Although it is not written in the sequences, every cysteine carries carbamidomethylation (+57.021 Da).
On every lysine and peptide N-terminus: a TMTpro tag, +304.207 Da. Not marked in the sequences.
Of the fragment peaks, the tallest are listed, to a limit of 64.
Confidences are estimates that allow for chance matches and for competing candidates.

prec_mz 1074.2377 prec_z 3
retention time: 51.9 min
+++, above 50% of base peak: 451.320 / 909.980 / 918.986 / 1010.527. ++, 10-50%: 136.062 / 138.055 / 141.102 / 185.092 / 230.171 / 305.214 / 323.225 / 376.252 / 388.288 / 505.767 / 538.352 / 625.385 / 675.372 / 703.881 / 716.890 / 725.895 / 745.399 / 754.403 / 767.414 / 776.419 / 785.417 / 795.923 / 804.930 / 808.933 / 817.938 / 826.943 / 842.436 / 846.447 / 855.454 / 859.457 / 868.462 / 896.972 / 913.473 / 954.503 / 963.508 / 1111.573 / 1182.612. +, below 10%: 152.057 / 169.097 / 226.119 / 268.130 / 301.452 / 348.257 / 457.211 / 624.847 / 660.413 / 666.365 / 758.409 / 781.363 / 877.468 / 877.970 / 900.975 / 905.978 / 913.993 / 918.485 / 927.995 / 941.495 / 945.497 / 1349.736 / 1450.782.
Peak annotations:
141.102  PA-CO internal
169.097  PA internal
185.092  PS internal
226.119  PAG internal
305.214  tag ion
348.257  a1
376.252  b1
451.320  y1
505.767  y7 2+
538.352  y2
624.847  b9 2+
625.385  y3
660.413  b3
666.365  b10-H2O 2+
675.372  b10 2+
716.890  b11-H2O 2+
725.895  b11 2+
776.419  b12 2+
785.417  y4
817.938  b13-H2O 2+
826.943  b13 2+
842.436  y5
868.462  b14-H2O 2+
877.468  b14 2+
877.970  b14 2+ isotope
913.473  y6
918.986  b15-H2O 2+
927.995  b15 2+
954.503  b16-H2O 2+
963.508  b16 2+
1010.527  y7
1111.573  y8
1182.612  y9
1349.736  b10
1450.782  b11
Top hit: AQRPSTTTTTTTTTTALATPAGCSSK
Confidence in the match: confident, 99%
Modifications: only the fixed ones
Elemental formula: C121[13C]14H232N34[15N]4O49S
Calculated monoisotopic mass: 3219.6902 Da
Mass error: +0.3 ppm
Intensity explained: 67%
Source protein: Nucleoporin NUP188 (Nup188, Q6ZQH8)
Location: 1518-1543
Observed mass: 3219.691 Da

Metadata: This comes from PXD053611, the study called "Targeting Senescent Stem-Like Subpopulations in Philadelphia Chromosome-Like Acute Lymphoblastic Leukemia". Derived from Mus musculus. Conditions of this sample: run type: fraction series; material: leukemia cells from xenograft; health: CRLF2-rearranged Ph-like B-cell acute lymphoblastic leukemia; treatment: ruxolitinib in vivo; extract: TiO2 phosphopeptide enrichment; mixed channels: ruxolitinib 0, 3, 7, 28, 56 days in two xenograft models; fraction: 18. Digestion: trypsin. The measurements used Q Exactive HF as the mass spectrometer and HCD for fragmentation.